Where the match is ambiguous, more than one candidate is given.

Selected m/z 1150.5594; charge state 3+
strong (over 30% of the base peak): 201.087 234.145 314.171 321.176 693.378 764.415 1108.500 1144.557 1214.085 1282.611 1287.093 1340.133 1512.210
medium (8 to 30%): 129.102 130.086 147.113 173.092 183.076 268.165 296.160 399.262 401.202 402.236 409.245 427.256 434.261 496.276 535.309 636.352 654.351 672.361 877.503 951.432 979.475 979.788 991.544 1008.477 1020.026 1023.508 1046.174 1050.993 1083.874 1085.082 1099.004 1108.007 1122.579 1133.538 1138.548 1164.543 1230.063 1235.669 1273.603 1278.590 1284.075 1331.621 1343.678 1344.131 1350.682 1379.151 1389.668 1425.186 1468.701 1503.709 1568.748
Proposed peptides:
* EALLSSAVDHGSDEARFWQDLMNIAGTTLSSK: 98%
Modifications: none; Precursor error: -0.2 ppm; Bond coverage: 22 of 31; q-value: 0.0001; Organism: Mus musculus; Measured neutral mass: 3448.656 Da; Residues whose order the peaks leave open: E1-A2, D9-H10, G11-E14, A15-Q19
Assigned peaks: b3 at 314.171 | b2 at 201.087 | y3 at 321.176 | y28^2+ at 1512.210 | y8 at 764.415 | precursor-H2O^3+ at 1144.557 | y7 at 693.378 | b23^2+ at 1287.093 | y24^2+ at 1340.133 | y22^2+ at 1214.085 | b20^2+ iso1 at 1108.500 | y2 at 234.145 | y12 at 1235.669 | y5 at 535.309 | y25^2+ at 1389.668 | y4 at 434.261 | y27^2+ at 1468.701 | y1-H2O at 129.102 | y1 at 147.113 | b20^2+ at 1108.007 | y29^3+ at 1046.174 | b3-H2O at 296.160 | b2-H2O at 183.076 | y26^2+ at 1425.186 | a2 at 173.092 | b4 at 427.256 | y10 at 991.544 | y6 at 636.352 | y28-NH3^2+ at 1503.709 | y18^2+ at 1020.026 | y30^3+ at 1083.874 | y11 at 1122.579 | b23-NH3^2+ at 1278.590 | b21^2+ at 1164.543 | y29^2+ at 1568.748 | b22^2+ at 1230.063 | b7-H2O at 654.351 | b25^2+ at 1379.151 | b10 at 1023.508 | y10^2+ at 496.276 | y24-NH3^2+ at 1331.621 | y9 at 877.503 | b20-H2O^2+ at 1099.004 | b7 at 672.361 | y23-H2O^2+ at 1273.603 | b4-H2O at 409.245 | y20-NH3^2+ at 1133.538 | y1-NH3 at 130.086 | a4 at 399.262 | y13 at 1350.682

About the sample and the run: The origin of the sample is Mus musculus. Peptides were produced with trypsin as the protease. Spectra from Orbitrap Exploris 480, fragmentation method HCD.